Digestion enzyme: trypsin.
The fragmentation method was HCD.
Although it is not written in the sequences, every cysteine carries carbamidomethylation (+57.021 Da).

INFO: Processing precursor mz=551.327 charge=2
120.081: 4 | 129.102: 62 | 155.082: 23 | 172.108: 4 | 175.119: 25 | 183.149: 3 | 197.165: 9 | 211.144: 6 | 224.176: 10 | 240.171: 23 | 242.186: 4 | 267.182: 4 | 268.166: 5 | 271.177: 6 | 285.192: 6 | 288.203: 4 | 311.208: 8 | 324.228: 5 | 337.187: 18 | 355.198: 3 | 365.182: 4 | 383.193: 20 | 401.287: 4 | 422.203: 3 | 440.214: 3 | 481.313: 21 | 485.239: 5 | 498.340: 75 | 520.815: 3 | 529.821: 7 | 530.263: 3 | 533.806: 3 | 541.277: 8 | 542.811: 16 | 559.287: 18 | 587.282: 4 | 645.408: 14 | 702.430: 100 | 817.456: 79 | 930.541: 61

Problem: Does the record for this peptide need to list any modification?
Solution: Yes, the peptide bears carbamylation on the N-terminus.

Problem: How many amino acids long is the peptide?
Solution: The peptide has 9 residues.

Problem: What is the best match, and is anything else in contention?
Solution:
* [Carbamyl]-KLDGFPLLR - high, 99%

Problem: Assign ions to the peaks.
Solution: 175.119 -> y1, 288.203 -> y2, 401.287 -> y3, 498.340 -> y4, 645.408 -> y5, 702.430 -> y6, 817.456 -> y7, 930.541 -> y8, 172.108 -> b1, 285.192 -> b2, 271.177 -> y2-NH3, 481.313 -> y4-NH3, 267.182 -> b2-H2O, 268.166 -> b2-NH3, 383.193 -> b3-NH3, 440.214 -> b4-NH3, 587.282 -> b5-NH3, 542.811 -> prec-NH3^2, 183.149 -> internal-PL-CO, 211.144 -> internal-PL, 324.228 -> internal-PLL, 120.081 -> imm. F

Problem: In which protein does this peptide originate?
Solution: U2 small nuclear ribonucleoprotein A' (SNRPA1, P09661), residues 56 to 64.

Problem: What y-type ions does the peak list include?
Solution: y1, y2, y3, y4, y5, y6, y7 and y8.

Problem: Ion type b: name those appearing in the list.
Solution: b1 and b2.